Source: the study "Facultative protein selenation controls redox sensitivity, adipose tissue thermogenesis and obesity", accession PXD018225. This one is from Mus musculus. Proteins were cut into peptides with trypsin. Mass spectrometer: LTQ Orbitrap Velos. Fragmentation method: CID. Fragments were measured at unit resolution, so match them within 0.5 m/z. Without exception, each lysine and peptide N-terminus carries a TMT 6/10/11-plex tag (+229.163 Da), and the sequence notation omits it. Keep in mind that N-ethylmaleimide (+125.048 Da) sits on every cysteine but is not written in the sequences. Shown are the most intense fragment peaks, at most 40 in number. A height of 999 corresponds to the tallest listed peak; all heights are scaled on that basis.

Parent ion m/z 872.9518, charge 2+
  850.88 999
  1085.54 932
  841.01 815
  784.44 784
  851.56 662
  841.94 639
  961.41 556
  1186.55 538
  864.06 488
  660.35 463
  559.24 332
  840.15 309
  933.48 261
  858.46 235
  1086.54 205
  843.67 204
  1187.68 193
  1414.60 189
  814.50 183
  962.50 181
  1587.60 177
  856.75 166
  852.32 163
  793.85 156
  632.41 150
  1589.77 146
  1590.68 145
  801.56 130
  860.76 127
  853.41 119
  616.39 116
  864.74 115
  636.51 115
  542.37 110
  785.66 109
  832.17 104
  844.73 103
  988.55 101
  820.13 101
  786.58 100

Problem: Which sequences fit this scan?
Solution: TCTPGFPGAPSTVR [high, 99%]

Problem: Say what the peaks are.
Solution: y11 at 1085.54, y8 at 784.44, b6 at 961.41, y12 at 1186.55, p-H2O^2 at 864.06, b3 at 660.35, y5 or b2 at 559.24, a6 at 933.48, y11 M+1 at 1086.54, y12 M+1 at 1187.68, y13 at 1414.60, b5 at 814.50, b6 M+1 at 962.50, a3 at 632.41, y10 at 988.55

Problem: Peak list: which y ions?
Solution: y8, y10, y11, y12 and y13.

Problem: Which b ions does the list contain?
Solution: b3, b5 and b6.